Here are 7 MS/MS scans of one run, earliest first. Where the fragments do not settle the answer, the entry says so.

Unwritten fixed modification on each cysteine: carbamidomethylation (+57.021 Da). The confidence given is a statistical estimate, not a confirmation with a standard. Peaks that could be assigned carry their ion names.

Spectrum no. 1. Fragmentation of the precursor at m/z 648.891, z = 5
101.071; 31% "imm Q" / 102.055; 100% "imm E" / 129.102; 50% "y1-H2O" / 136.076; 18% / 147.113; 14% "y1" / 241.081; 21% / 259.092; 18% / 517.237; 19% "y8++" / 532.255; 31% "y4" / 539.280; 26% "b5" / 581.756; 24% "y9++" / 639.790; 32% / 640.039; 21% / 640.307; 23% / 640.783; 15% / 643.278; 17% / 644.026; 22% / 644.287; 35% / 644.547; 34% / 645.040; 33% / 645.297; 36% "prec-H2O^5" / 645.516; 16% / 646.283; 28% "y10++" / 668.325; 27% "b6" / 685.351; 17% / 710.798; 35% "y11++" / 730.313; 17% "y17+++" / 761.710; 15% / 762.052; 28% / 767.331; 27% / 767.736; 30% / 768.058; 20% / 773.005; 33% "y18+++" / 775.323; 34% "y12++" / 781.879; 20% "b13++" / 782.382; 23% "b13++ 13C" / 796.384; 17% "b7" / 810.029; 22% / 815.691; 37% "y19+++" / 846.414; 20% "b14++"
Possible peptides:
#1 KPPTDEQQQRPQEEEEEEEDEKPQCK, 0.99
Cleavages seen: 13 of 25

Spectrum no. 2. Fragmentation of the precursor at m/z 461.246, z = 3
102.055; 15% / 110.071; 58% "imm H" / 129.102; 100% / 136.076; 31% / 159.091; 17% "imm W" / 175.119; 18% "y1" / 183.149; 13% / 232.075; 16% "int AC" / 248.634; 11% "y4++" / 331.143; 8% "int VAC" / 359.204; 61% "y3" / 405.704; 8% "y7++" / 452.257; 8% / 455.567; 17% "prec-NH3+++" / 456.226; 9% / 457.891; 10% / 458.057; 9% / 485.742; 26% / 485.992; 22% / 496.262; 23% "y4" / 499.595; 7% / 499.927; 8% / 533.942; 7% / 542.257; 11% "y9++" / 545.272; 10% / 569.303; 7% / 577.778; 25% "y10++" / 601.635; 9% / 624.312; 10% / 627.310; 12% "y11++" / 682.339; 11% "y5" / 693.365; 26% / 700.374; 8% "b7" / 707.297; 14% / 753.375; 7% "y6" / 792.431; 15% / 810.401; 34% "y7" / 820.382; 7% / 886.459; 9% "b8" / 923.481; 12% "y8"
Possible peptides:
#1 KVACIGAWHP[+15.9949]AR, 0.75

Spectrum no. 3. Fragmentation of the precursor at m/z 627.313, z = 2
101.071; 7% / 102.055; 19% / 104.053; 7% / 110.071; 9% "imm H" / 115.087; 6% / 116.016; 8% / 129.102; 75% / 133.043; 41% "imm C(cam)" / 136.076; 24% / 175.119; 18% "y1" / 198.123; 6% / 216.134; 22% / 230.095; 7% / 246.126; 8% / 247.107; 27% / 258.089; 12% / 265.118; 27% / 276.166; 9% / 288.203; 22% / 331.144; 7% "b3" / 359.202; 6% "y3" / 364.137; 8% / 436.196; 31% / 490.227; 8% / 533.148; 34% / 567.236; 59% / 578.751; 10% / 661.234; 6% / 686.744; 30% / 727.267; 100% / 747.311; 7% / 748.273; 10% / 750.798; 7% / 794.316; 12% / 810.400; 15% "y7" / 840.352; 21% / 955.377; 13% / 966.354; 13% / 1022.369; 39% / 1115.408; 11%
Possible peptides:
#1 VACIGAWHP[+15.9949]AR, 0.35
#2 KSLDRSSSSMR, 0.10
More than one peptide fits the precursor and some of the fragments.

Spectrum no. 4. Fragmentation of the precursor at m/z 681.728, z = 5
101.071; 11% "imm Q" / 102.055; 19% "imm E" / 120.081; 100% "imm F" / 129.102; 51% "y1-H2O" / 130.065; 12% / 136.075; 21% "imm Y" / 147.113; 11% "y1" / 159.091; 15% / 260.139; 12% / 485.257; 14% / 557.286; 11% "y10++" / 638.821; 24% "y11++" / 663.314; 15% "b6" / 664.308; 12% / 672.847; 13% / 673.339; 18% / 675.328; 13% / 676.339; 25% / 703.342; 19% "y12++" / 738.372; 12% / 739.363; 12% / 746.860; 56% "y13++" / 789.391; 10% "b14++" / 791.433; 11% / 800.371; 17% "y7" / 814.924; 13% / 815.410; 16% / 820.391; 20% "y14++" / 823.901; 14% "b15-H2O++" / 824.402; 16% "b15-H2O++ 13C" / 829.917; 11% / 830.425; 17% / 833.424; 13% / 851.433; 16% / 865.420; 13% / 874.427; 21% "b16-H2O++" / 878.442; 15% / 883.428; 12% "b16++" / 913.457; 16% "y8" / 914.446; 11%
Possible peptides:
#1 FSKN[+0.9840]GQPIYHFVGTSTFSEYTVLHEGCVAK, 0.80
#2 FSKNGQ[+0.9840]PIYHFVGTSTFSEYTVLHEGCVAK, 0.05
These differ only in where the modification sits.

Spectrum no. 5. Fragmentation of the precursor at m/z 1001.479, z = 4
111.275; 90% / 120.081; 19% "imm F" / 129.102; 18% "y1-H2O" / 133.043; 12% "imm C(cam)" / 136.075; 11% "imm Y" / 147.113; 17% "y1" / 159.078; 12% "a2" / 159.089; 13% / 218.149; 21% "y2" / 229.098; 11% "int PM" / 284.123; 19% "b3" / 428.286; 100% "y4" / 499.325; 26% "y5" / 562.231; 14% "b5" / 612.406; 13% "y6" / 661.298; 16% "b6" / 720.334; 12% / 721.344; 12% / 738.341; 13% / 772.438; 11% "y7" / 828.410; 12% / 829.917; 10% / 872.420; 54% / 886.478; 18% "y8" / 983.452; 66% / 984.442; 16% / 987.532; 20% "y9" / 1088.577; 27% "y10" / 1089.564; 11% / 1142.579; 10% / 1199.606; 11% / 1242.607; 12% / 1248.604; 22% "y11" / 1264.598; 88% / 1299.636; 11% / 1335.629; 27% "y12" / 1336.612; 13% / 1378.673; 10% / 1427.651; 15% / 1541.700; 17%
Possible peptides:
#1 DAPMFVVGVNEHEYKP[+15.9949]ELDIISN[-17.0265]ASCTTNCLAPLAK, 0.25
#2 DAPMFVVGVNEH[+15.9949]EYKPELDIISN[-17.0265]ASCTTNCLAPLAK, 0.10
These differ only in where the modification sits.

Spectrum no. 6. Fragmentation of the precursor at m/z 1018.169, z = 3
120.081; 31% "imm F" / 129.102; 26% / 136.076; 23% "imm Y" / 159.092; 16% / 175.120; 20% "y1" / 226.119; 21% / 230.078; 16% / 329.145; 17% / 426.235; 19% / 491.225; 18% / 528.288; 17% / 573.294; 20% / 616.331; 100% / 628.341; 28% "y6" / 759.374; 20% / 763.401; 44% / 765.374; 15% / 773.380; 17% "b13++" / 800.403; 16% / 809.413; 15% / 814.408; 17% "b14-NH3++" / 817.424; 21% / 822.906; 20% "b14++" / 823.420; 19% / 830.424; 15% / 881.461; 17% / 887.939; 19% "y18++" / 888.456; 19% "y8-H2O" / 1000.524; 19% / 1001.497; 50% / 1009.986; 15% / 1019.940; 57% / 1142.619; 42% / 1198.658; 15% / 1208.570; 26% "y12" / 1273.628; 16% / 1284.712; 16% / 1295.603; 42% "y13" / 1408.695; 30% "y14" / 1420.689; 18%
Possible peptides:
#1 CDVDIRKDLYGN[-17.0265]IVLSGGSTMFPGIADR, 0.35

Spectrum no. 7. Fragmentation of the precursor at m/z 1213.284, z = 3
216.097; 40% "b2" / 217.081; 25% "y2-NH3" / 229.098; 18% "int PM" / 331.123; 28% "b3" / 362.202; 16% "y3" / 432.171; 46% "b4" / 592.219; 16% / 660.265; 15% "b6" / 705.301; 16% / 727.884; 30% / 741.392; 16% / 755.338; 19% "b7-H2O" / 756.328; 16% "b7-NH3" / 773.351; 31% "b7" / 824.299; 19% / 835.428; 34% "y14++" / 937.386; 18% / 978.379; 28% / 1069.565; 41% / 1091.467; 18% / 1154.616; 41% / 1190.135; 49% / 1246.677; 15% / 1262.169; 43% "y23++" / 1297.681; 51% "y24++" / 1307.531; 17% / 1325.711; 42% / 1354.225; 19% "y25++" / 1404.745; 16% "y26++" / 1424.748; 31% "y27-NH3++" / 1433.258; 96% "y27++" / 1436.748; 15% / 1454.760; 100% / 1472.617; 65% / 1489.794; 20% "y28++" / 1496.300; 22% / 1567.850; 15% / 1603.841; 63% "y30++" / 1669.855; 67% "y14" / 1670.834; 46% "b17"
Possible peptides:
#1 TNDTPMIGTLAGANSLLNALPEEVIQHTFNLKSQ, 0.90
Cleavages seen: 12 of 33

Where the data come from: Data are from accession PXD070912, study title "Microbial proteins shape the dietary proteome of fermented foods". Sample conditions: material: tempeh; extract: SDS lysate, S-Trap tryptic peptides. enzyme=trypsin. For these measurements the instrument was Orbitrap Exploris 480 and fragmentation was done by HCD.